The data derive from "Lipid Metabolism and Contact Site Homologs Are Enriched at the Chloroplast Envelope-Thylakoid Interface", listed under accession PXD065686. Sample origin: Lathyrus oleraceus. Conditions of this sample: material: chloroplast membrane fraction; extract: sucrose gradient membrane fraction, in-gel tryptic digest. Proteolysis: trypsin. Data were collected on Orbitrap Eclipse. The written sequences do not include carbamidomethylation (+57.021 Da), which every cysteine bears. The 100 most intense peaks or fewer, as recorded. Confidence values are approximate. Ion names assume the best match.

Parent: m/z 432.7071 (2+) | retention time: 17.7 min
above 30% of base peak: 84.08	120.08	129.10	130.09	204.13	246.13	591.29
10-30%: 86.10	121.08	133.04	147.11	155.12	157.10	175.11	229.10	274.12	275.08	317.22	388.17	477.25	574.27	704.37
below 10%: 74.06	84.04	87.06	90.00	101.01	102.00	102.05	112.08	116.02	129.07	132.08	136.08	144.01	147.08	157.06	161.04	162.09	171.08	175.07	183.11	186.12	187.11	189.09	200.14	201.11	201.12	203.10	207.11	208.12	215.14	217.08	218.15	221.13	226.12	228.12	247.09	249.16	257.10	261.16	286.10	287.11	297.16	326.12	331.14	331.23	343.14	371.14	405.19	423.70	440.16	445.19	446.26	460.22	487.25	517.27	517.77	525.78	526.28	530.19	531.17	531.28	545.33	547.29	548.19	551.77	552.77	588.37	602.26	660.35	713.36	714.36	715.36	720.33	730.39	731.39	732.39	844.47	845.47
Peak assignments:
ion	m/z
a(2)	246.13
y(1)-NH3	130.09
y(5)	591.29
y(1)-H2O	129.10
imm. K-NH3	84.08
y(2)	204.13
imm. L/I	86.10
a(1)	133.04
y(1)	147.11
internal NC	275.08
b(3)	388.17
y(4)	477.25
y(6)	704.37
y(3)	317.22
y(5)-NH3	574.27
b(2)	274.12
y(2)-H2O	186.12
parent-H2O^2	423.70
b(4)	548.19
b(3)-NH3	371.14
internal NCLG	445.19
y(2)-NH3	187.11
b(4)-NH3	531.17
y(4)-NH3	460.22
imm. N	87.06
internal CLG	331.14
b(4)-H2O	530.19
internal NC-CO	247.09
Possible peptides:
1. CLNCLGK, probability 99%
Monoisotopic mass: 863.3993 Da | Precursor error: +0.3 ppm | Explained intensity: 56% | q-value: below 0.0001 | Protein: Uncharacterized protein (KIW84_041391, A0A9D5AL90) | Organism: Pisum sativum | Order not fixed by the main ion series: none